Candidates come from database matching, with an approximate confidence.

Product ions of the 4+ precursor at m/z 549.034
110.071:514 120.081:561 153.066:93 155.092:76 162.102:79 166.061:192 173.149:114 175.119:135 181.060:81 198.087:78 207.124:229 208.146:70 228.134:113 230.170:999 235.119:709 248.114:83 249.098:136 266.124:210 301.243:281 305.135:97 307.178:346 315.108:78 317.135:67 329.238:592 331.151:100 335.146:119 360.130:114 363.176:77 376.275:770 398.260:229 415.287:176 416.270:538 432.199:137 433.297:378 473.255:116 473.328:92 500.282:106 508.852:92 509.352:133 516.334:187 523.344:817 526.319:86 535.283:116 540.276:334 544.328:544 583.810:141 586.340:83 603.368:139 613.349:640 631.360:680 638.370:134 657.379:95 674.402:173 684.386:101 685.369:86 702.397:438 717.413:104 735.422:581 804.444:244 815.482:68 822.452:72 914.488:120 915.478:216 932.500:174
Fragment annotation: 110.071 = imm(H) | 120.081 = imm(F) | 207.124 = internal PH-CO | 228.134 = internal LN | 230.170 = intact tag | 235.119 = internal PH | 266.124 = internal HQ | 301.243 = a1 | 329.238 = b1 | 363.176 = internal PHQ | 376.275 = y1 | 398.260 = b2-H2O | 416.270 = b2 | 516.334 = a3 | 523.344 = y2 | 526.319 = b3-H2O | 535.283 = y7-H3PO4(2+) | 544.328 = b3 | 583.810 = y8-H3PO4(2+) | 603.368 = a4 | 613.349 = b4-H2O | 631.360 = b4 | 638.370 = y3 | 674.402 = a5 | 684.386 = b5-H2O | 685.369 = b5-NH3 | 702.397 = b5 | 717.413 = y4-H2O | 735.422 = y4 | 804.444 = y5-H3PO4 | 815.482 = b6 | 932.500 = y6-H3PO4
Interpretation: [TMT6plex]-VSQSALNPHQS[Phospho]PDFK[TMT6plex] - secure, 99%
Chemical formula: C88[13C]8H152N23[15N]2O31P | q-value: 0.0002 | Protein match: Mitogen-activated protein kinase kinase kinase 20 (MAP3K20, Q9NYL2) | Location: 717-731 | Taxon: Homo sapiens | Observed mass: 2192.107 Da

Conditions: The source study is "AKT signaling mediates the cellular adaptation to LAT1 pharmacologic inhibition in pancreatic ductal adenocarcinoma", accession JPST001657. This sample is of Homo sapiens origin. Digestion was done with trypsin. The experiment used Q Exactive as its mass spectrometer.